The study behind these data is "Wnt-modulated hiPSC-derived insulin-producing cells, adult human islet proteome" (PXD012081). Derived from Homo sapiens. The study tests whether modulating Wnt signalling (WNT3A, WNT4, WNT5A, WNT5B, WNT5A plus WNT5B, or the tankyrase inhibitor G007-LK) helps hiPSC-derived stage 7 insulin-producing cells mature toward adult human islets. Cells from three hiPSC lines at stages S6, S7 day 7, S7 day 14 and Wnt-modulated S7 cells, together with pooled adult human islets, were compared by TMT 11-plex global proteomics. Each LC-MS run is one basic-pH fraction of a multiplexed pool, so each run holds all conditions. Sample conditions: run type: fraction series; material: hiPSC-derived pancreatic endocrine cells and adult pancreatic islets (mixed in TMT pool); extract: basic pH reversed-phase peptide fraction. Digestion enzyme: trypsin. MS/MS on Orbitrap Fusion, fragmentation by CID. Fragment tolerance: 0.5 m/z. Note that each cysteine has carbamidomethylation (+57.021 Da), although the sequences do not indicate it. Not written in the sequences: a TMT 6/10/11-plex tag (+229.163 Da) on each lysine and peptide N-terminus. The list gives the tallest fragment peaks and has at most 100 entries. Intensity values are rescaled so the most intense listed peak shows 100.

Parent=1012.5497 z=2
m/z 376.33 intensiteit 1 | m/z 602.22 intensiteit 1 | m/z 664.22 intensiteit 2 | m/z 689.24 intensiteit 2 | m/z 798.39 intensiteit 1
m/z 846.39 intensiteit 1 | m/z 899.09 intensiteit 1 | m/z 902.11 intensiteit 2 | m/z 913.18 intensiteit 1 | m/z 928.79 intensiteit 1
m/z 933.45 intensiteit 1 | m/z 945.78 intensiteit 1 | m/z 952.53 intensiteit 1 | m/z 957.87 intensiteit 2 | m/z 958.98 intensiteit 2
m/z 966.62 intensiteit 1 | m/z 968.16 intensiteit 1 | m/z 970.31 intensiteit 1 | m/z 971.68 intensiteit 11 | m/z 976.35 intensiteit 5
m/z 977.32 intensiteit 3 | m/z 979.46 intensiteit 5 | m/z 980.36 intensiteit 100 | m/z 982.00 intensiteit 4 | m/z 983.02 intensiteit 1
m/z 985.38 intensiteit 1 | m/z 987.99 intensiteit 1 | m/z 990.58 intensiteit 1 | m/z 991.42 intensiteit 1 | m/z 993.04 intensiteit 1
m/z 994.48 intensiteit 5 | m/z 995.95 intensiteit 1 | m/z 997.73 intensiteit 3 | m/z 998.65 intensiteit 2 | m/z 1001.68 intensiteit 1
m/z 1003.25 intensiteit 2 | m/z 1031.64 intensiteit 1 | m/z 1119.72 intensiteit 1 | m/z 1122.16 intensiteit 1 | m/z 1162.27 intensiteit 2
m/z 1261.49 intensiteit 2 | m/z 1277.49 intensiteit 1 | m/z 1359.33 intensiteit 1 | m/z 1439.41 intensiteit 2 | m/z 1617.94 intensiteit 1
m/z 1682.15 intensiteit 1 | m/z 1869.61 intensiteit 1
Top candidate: ISSM(ox)VVMENVGQQK
How sure: 65%
Close rivals: ISSMVVM(ox)ENVGQQK (20%)
Same sequence; the site is what is uncertain.
From protein: ATP-dependent DNA helicase Q1 (RECQL, P46063)
Taxon: Homo sapiens
Measured neutral mass: 2023.085 Da
Ion assignments (first sequence): 976.35 -> b7-NH3, 977.32 -> b7-NH3 13C, 902.11 -> y6, 1261.49 -> y9, 689.24 -> y4, 1003.25 -> prec-H2O²⁺